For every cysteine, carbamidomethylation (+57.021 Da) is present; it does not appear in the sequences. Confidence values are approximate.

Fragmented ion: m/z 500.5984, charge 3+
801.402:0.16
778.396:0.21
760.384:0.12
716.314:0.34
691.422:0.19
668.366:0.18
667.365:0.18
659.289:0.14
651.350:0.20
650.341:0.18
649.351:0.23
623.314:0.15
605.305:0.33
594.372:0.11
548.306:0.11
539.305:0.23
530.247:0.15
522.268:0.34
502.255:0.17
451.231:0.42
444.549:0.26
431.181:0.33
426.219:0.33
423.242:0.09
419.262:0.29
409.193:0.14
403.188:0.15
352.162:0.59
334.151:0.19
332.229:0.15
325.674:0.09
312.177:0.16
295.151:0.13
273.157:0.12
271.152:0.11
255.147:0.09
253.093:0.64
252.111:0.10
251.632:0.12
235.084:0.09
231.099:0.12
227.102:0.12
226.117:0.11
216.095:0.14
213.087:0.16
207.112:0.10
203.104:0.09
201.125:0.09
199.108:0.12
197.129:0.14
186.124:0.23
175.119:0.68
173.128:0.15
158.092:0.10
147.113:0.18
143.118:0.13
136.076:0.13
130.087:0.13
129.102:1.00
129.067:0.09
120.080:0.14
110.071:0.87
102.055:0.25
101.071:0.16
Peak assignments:
mz,ion
102.055,imm. E
110.071,imm. H
129.102,y1-H2O+
130.087,y1-NH3+
147.113,y1+
226.117,b4++
235.084,b2-H2O+
253.093,b2+
255.147,internal SGK-H2O
273.157,internal SGK
332.229,y3+
334.151,b3-H2O+
352.162,b3+
419.262,y4+
426.219,b8++
451.231,b4+
522.268,b5+
548.306,y5+
605.305,b6-H2O+
623.314,b6+
649.351,y6+
760.384,y7-H2O+
778.396,y7+
Ranked matches:
1. HDVVATVETESGKK (confident, 99%)
Modifications: none; Molecular formula: C63H106N18O24; Calculated mass: 1498.7627 Da; Backbone bonds with an ion: 11 of 13; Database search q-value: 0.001; Taxon: Clonorchis sinensis; Observed mass: 1498.773 Da

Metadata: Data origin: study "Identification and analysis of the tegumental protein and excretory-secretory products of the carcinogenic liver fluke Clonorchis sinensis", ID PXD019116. Species listed for the study: Rattus norvegicus and Clonorchis sinensis. Sample details: time: adult stage. Digestion protease: trypsin. The mass spectrometer was LTQ Orbitrap Elite.